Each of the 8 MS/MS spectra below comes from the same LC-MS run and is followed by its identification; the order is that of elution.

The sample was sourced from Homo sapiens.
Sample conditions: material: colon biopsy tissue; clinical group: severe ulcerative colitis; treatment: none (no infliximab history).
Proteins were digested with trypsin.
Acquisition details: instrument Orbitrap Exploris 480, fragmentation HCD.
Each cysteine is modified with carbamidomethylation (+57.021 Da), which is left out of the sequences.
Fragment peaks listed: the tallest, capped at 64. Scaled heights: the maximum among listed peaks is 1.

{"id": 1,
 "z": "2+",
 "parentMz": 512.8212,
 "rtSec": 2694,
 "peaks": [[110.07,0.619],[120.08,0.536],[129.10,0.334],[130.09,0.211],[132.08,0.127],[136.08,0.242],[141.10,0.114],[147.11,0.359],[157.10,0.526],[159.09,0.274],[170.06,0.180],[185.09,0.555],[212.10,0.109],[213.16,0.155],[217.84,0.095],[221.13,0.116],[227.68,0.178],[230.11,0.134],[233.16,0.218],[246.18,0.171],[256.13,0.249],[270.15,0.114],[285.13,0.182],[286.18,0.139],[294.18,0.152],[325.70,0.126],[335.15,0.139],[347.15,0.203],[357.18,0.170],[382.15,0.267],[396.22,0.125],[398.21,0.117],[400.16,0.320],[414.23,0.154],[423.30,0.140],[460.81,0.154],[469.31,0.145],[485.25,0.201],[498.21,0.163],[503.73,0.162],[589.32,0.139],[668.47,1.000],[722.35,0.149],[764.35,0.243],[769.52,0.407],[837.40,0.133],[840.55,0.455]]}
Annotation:
| m/z | ion |
|---|---|
| 147.11 | y1 |
| 246.18 | y2 |
| 668.47 | y6 |
| 769.52 | y7 |
| 840.55 | y8 |
| 469.31 | y9²⁺ |
| 185.09 | b2 |
| 256.13 | b3 |
| 357.18 | b4 |
| 129.10 | y1-H2O |
| 130.09 | y1-NH3 |
| 157.10 | a2 |
| 270.15 | internal PAT |
| 423.30 | internal PIVL |
Candidate peptides:
  SPATPIVLVK	0.99

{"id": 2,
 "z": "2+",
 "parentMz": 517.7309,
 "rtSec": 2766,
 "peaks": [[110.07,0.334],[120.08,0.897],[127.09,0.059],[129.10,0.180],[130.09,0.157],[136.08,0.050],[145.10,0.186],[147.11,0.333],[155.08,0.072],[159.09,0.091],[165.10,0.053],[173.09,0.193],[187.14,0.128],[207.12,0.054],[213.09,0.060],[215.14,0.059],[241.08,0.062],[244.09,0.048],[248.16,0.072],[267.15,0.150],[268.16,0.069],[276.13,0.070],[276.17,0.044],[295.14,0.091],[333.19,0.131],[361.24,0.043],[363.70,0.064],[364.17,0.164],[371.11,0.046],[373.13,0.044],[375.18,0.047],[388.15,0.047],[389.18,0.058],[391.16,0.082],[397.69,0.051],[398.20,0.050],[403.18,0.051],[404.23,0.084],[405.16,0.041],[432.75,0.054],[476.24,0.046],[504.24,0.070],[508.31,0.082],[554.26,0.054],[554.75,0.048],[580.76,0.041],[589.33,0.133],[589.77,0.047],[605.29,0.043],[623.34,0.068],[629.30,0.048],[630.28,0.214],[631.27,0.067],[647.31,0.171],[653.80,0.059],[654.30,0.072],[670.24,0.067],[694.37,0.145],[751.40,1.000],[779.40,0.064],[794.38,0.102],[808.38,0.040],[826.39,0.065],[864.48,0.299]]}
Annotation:
| m/z | ion |
|---|---|
| 147.11 | y1 |
| 333.19 | y2 |
| 404.23 | y3 |
| 647.31 | y5 |
| 794.38 | y6 |
| 397.69 | y6²⁺ |
| 241.08 | b2 |
| 388.15 | b3 |
| 129.10 | y1-H2O |
| 130.09 | y1-NH3 |
| 629.30 | y5-H2O |
| 630.28 | y5-NH3 |
| 389.18 | y6-NH3²⁺ |
| 213.09 | a2 |
| 391.16 | internal FQD |
| 120.08 | imm F |
| 159.09 | imm W |
Candidate peptides:
  [Gln->pyro-Glu]-QEFQDAWK	0.98

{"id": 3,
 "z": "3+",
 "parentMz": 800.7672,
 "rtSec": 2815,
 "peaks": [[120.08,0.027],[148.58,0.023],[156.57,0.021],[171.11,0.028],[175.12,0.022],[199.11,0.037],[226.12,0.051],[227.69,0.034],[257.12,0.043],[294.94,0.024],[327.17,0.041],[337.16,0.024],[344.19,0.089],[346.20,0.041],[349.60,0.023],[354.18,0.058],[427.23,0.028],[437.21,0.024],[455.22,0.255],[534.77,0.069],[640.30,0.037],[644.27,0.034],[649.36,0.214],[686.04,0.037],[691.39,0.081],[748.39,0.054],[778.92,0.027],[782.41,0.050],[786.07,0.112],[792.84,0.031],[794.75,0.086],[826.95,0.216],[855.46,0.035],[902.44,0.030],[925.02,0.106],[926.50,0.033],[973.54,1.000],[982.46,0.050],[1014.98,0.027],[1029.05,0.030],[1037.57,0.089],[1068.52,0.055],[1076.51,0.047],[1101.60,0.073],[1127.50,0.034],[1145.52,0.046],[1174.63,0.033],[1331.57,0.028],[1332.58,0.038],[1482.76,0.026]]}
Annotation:
| m/z | ion |
|---|---|
| 175.12 | y1 |
| 691.39 | y7 |
| 346.20 | y7²⁺ |
| 1174.63 | y12 |
| 826.95 | y16²⁺ |
| 925.02 | y18²⁺ |
| 973.54 | y19²⁺ |
| 1037.57 | y20²⁺ |
| 1101.60 | y21²⁺ |
| 199.11 | b2 |
| 327.17 | b3 |
| 455.22 | b4 |
| 748.39 | b7 |
| 855.46 | b16²⁺ |
| 1029.05 | y20-NH3²⁺ |
| 437.21 | b4-H2O |
| 171.11 | a2 |
| 427.23 | a4 |
| 794.75 | precursor-H2O³⁺ |
| 226.12 | internal PQ |
| 257.12 | internal QQ |
| 354.18 | internal PQQ |
Candidate peptides:
  TPQQPPVPPQRPMAALPPPPAGR	0.90

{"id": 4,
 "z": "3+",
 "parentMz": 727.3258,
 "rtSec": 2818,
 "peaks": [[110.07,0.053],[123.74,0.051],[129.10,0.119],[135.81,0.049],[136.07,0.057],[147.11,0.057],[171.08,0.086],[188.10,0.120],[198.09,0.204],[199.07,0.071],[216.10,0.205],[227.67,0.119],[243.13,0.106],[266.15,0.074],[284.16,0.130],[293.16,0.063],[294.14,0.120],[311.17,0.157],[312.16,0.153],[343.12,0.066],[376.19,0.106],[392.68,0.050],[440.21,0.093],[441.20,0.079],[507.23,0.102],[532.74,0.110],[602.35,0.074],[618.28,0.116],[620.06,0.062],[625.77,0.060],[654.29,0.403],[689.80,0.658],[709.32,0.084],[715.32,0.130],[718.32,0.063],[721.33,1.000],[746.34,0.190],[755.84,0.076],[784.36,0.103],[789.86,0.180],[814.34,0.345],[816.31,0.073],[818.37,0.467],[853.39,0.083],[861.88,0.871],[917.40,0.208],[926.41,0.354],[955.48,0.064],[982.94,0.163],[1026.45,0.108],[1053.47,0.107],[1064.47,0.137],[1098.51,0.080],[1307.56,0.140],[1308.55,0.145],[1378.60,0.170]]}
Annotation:
| m/z | ion |
|---|---|
| 376.19 | y4 |
| 507.23 | y5 |
| 814.34 | y7 |
| 1064.47 | y9 |
| 532.74 | y9²⁺ |
| 625.77 | y11²⁺ |
| 1307.56 | y12 |
| 654.29 | y12²⁺ |
| 1378.60 | y13 |
| 689.80 | y13²⁺ |
| 746.34 | y14²⁺ |
| 789.86 | y15²⁺ |
| 818.37 | y16²⁺ |
| 861.88 | y17²⁺ |
| 926.41 | y18²⁺ |
| 982.94 | y19²⁺ |
| 1026.45 | y20²⁺ |
| 216.10 | b2 |
| 917.40 | y18-H2O²⁺ |
| 198.09 | b2-H2O |
| 199.07 | b2-NH3 |
| 311.17 | b3-H2O |
| 312.16 | b3-NH3 |
| 440.21 | b4-H2O |
| 441.20 | b4-NH3 |
| 1098.51 | b12-H2O |
| 618.28 | b13-H2O²⁺ |
| 188.10 | a2 |
| 721.33 | precursor-H2O³⁺ |
| 243.13 | internal IE |
| 110.07 | imm H |
| 1308.55 | y12 13C |
Candidate peptides:
  QSIESGSIAGGEHLCFMGSGR	0.90

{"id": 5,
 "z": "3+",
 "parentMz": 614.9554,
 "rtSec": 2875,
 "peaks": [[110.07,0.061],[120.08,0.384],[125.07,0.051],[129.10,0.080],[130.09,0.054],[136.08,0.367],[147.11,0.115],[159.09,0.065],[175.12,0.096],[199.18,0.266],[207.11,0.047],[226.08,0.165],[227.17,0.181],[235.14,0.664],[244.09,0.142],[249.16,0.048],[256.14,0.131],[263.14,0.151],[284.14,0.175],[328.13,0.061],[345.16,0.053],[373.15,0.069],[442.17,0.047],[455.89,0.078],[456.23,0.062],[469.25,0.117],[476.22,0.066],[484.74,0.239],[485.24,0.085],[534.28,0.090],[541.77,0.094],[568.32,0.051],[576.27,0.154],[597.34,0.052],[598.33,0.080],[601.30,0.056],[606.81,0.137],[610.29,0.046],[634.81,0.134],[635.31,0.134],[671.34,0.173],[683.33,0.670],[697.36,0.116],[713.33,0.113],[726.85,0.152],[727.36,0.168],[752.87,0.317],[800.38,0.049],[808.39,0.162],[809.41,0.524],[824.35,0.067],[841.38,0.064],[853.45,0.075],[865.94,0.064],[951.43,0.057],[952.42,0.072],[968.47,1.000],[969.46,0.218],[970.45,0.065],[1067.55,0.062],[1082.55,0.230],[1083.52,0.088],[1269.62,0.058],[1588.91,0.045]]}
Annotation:
| m/z | ion |
|---|---|
| 147.11 | y1 |
| 576.27 | y5 |
| 713.33 | y6 |
| 841.38 | y7 |
| 969.46 | y8 |
| 485.24 | y8²⁺ |
| 1082.55 | y9 |
| 541.77 | y9²⁺ |
| 634.81 | y10²⁺ |
| 683.33 | y11²⁺ |
| 726.85 | y12²⁺ |
| 800.38 | y13²⁺ |
| 244.09 | b2 |
| 129.10 | y1-H2O |
| 130.09 | y1-NH3 |
| 951.43 | y8-H2O |
| 952.42 | y8-NH3 |
| 476.22 | y8-H2O²⁺ |
| 226.08 | b2-H2O |
| 373.15 | b3-H2O |
| 110.07 | imm H |
| 120.08 | imm F |
| 159.09 | imm W |
| 635.31 | y10²⁺ 13C |
Candidate peptides:
  ENFSPWIQQHGGWEK	0.99

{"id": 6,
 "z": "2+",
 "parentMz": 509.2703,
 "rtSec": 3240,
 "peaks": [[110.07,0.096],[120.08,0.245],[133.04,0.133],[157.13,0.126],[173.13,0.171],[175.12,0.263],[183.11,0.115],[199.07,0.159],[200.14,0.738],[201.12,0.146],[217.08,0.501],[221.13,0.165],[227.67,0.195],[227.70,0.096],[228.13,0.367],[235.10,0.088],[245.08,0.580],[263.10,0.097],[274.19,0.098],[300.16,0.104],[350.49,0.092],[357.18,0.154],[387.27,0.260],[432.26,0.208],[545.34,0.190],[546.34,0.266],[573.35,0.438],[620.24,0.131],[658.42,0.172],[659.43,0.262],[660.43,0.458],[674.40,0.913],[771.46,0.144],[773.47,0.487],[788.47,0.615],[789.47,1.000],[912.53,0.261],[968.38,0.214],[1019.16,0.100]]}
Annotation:
| m/z | ion |
|---|---|
| 175.12 | y1 |
| 274.19 | y2 |
| 387.27 | y3 |
| 573.35 | y4 |
| 674.40 | y5 |
| 773.47 | y6 |
| 245.08 | b2 |
| 217.08 | a2 |
Candidate peptides:
  DEVTWLVR	0.99
Likely interfering peptide: NLELLSVAR (2+), giving b2 228.13, b3 357.18, y4 432.26, y5 545.34, y6 658.42

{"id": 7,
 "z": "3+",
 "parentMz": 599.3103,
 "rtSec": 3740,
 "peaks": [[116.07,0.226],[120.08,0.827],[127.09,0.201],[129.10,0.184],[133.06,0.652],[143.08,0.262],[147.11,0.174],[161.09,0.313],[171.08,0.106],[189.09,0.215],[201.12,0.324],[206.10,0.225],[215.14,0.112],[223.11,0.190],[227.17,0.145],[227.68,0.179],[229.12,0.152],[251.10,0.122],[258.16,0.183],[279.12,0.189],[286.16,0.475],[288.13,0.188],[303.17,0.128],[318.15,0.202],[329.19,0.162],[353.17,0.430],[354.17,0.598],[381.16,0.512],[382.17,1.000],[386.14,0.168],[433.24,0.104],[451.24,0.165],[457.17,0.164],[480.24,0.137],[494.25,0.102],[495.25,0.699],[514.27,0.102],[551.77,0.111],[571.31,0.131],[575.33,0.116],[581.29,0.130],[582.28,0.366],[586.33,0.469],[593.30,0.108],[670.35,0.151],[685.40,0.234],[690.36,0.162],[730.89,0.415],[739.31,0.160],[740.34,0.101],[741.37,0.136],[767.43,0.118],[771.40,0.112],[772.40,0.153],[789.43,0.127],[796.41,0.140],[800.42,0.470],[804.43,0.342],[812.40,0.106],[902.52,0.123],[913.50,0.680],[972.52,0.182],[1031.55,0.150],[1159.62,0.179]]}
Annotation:
| m/z | ion |
|---|---|
| 147.11 | y1 |
| 575.33 | y4 |
| 690.36 | y5 |
| 789.43 | y6 |
| 902.52 | y7 |
| 1031.55 | y8 |
| 1159.62 | y9 |
| 730.89 | y12²⁺ |
| 804.43 | y13²⁺ |
| 189.09 | b2 |
| 129.10 | y1-H2O |
| 772.40 | y6-NH3 |
| 571.31 | y9-H2O²⁺ |
| 171.08 | b2-H2O |
| 318.15 | b3-H2O |
| 161.09 | a2 |
| 593.30 | precursor-H2O³⁺ |
| 120.08 | imm F |
Candidate peptides:
  STFSTLQELVDHYKK	0.99

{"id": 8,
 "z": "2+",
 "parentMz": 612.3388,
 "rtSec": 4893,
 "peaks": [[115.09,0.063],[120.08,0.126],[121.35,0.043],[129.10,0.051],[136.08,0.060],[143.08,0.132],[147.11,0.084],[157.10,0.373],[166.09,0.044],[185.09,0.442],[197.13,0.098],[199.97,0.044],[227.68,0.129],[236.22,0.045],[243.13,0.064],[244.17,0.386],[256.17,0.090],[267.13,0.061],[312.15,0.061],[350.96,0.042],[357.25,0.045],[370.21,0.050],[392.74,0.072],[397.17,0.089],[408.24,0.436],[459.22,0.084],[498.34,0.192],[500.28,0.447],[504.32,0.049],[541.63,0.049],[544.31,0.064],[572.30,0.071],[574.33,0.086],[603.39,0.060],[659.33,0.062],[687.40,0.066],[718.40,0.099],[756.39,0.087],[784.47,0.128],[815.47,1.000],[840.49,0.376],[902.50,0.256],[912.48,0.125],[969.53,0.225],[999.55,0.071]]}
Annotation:
| m/z | ion |
|---|---|
| 147.11 | y1 |
| 244.17 | y2 |
| 357.25 | y3 |
| 504.32 | y4 |
| 603.39 | y5 |
| 718.40 | y6 |
| 815.47 | y7 |
| 408.24 | y7²⁺ |
| 902.50 | y8 |
| 999.55 | y9 |
| 500.28 | y9²⁺ |
| 129.10 | y1-H2O |
| 197.13 | a2 |
| 157.10 | internal PS-CO |
| 185.09 | internal PS |
| 397.17 | internal PSPD |
| 459.22 | internal PDVF |
| 572.30 | internal PDVFL |
| 120.08 | imm F |
Candidate peptides:
  [Gln->pyro-Glu]-QIPSPDVFLPK	0.99